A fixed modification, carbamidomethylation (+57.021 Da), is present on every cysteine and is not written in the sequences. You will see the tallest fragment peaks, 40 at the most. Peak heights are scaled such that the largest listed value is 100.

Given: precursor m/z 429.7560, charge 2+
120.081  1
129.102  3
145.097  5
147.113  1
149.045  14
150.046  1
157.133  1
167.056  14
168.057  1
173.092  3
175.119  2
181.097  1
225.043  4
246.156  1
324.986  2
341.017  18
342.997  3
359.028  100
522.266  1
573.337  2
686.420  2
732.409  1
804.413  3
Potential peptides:
- TALAQQVK, probability 90%
PTMs: none | Molecular formula: C37H67N11O12 | Explained intensity: 8% | Backbone bonds with an ion: 3 of 7 | Precursor neutral mass: 857.497 Da
Ions assigned:
120.081  1 unassigned
129.102  3 y_1-H2O
145.097  5 a_2
147.113  1 y_1
149.045  14 unassigned
150.046  1 unassigned
157.133  1 unassigned
167.056  14 unassigned
168.057  1 unassigned
173.092  3 b_2
175.119  2 unassigned
181.097  1 unassigned
225.043  4 unassigned
246.156  1 unassigned
324.986  2 unassigned
341.017  18 unassigned
342.997  3 unassigned
359.028  100 unassigned
522.266  1 unassigned
573.337  2 y_5
686.420  2 y_6
732.409  1 unassigned
804.413  3 unassigned

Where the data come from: Protein cleavage by trypsin. Mass spectrometer: Orbitrap Fusion. Peaks come from MaxQuant's processed lists, in which most multiply charged fragments are given as 1+.